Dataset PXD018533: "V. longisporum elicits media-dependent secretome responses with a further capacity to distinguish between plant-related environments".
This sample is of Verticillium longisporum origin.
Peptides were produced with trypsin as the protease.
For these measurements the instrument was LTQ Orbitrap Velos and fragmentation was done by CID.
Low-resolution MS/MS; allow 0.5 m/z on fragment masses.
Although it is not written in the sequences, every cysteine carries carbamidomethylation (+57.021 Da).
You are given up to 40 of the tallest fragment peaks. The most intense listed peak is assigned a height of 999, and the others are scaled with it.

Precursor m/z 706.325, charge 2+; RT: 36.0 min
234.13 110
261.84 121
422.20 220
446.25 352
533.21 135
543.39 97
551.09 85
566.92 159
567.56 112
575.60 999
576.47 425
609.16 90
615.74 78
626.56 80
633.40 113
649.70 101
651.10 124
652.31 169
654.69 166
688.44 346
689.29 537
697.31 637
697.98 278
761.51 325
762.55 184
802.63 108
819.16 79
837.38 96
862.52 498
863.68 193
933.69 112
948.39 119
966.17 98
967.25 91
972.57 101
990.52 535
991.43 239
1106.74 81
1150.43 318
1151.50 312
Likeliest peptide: NFCGATWEGTIR - 0.99
Mods: only the fixed ones
Molecular formula: C61H90N18O19S
Intensity explained: 65%
Cleavages seen: 8 of 11
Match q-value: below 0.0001
Residues the ladder does not order: G9-R12
Fragment assignments: 446.25 [y4+] | 761.51 [y6+] | 862.52 [y7+] | 933.69 [y8+] | 990.52 [y9+] | 1150.43 [y10+] | 649.70 [y11++] | 422.20 [b3+] | 651.10 [b6+] | 837.38 [b7+] | 966.17 [b8+] | 972.57 [y9-H2O+] | 566.92 [y10-H2O++] | 533.21 [b5-NH3+] | 633.40 [b6-H2O+] | 819.16 [b7-H2O+] | 948.39 [b8-H2O+] | 234.13 [a2+] | 575.60 [y5+ or y10++] | 697.31 [precursor-H2O++] | 762.55 [y6+ iso1] | 863.68 [y7+ iso1] | 991.43 [y9+ iso1]